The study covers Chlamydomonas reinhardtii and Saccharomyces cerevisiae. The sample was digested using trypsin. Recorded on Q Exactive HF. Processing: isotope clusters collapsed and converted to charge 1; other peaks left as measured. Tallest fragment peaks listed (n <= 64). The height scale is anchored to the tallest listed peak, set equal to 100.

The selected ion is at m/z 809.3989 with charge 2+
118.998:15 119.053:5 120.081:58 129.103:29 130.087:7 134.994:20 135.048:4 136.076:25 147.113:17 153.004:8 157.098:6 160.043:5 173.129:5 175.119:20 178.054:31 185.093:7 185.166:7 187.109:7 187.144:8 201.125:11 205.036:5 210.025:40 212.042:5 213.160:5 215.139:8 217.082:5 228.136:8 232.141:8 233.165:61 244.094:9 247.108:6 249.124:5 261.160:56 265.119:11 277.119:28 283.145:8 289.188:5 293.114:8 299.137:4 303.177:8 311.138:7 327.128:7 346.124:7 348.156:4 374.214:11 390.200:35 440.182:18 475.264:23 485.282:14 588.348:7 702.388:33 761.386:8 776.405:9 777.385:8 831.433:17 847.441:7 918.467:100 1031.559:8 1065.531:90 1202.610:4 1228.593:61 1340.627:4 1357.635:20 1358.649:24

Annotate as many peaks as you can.
175.119: y1 | 232.141: y2 | 303.177: y3 | 374.214: y4 | 475.264: y5 | 588.348: y6 | 702.388: y7 | 831.433: y8 | 918.467: y9 | 1065.531: y10 | 1228.593: y11 | 1357.635: y12 | 261.160: b2 | 390.200: b3 | 1340.627: y12-NH3 | 233.165: a2 | 187.144: int(LT-CO) | 215.139: int(LT) | 217.082: int(SE) | 228.136: int(NL) | 244.094: int(EN) | 249.124: int(FE-CO) | 265.119: int(EY-CO) | 277.119: int(FE) | 283.145: int(YF-CO) | 293.114: int(EY) | 311.138: int(YF) | 440.182: int(FEY) | 120.081: Imm-F | 136.076: Imm-Y | 1358.649: y12+i

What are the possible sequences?
IFEYFSENLTAAGR, 0.99

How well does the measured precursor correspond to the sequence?
The calculated m/z equals 809.3990; accordingly, the error equals -0.1 ppm.

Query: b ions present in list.
b2 and b3.

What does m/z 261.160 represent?
The peak at m/z 261.160 belongs to b2, i.e. the first 2 residues (IF), charge 1+.

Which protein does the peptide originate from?
Phospholipid-transporting ATPase DNF2 (DNF2, Q12675, Saccharomyces cerevisiae), residues 348 to 361.